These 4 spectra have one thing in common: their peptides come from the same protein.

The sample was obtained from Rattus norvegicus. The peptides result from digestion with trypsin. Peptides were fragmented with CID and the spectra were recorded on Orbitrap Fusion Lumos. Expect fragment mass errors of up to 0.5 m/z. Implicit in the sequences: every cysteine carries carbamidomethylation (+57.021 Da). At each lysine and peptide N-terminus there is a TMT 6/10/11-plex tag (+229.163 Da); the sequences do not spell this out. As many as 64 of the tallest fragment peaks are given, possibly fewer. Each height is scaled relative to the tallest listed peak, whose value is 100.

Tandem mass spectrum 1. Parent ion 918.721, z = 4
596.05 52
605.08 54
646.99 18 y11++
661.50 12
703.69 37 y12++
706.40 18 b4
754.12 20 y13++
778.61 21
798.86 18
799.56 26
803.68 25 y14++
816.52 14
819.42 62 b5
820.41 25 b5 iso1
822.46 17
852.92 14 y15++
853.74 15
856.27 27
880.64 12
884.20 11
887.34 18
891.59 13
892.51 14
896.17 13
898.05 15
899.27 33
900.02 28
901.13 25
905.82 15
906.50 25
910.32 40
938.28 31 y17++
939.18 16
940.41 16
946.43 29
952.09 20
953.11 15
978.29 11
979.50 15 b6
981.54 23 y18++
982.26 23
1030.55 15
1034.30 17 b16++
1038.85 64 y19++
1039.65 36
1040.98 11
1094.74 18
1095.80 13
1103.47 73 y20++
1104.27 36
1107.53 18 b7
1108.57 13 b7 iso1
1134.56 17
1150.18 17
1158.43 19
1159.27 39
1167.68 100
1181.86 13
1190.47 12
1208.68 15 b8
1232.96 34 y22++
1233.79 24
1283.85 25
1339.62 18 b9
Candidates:
* AYEIICQTMQENSGLVVTLPHEVADEQVLR | 0.99

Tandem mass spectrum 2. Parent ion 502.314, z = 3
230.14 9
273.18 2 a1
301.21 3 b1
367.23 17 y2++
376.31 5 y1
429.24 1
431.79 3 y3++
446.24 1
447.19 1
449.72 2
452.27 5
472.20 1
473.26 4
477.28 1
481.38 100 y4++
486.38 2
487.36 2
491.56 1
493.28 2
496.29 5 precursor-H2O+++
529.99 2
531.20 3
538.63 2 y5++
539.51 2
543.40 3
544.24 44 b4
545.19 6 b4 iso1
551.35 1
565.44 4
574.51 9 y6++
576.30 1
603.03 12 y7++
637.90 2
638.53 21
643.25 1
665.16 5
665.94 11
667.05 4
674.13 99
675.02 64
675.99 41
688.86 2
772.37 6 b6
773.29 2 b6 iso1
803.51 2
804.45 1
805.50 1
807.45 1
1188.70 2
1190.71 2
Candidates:
* AGADVEKK | 0.99

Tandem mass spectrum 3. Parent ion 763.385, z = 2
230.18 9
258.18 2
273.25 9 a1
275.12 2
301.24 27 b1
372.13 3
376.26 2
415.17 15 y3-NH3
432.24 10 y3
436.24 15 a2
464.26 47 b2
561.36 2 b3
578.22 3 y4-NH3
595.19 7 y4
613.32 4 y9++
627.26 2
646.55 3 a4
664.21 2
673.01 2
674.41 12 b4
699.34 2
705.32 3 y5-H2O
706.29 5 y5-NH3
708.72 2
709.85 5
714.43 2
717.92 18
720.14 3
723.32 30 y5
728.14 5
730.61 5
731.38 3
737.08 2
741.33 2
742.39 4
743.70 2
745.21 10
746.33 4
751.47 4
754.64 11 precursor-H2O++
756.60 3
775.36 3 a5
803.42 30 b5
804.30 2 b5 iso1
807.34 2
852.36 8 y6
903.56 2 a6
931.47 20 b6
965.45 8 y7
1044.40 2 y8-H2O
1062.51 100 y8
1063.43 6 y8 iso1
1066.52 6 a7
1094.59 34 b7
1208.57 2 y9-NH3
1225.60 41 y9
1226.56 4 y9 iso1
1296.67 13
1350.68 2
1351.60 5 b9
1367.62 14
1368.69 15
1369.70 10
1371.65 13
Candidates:
* AYPIEQYPCR | 0.99

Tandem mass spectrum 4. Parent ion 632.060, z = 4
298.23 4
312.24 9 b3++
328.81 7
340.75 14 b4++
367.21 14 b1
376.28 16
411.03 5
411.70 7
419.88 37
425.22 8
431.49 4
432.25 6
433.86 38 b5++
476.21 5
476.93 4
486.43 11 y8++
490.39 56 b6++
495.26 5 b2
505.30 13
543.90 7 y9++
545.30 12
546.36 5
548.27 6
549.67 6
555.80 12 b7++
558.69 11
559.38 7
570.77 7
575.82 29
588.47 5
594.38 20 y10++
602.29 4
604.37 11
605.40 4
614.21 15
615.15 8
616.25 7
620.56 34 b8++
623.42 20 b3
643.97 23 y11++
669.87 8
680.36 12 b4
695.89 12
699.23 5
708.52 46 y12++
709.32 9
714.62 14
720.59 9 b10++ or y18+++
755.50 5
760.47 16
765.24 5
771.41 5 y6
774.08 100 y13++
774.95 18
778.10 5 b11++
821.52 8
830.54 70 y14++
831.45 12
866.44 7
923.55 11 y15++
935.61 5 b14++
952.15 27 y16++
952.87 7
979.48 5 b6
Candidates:
* HQQGWLMEVTDSLDHCIAR | 0.99

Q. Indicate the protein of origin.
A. Urocanate hydratase (Uroc1, D3ZIC2).

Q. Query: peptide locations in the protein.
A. AYPIEQYPCR (87-96), HQQGWLMEVTDSLDHCIAR (281-299), AGADVEKK (414-421), AYEIICQTMQENSGLVVTLPHEVADEQVLR (642-671).

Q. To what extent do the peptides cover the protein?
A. They account for 67 of the protein's 676 residues (10%).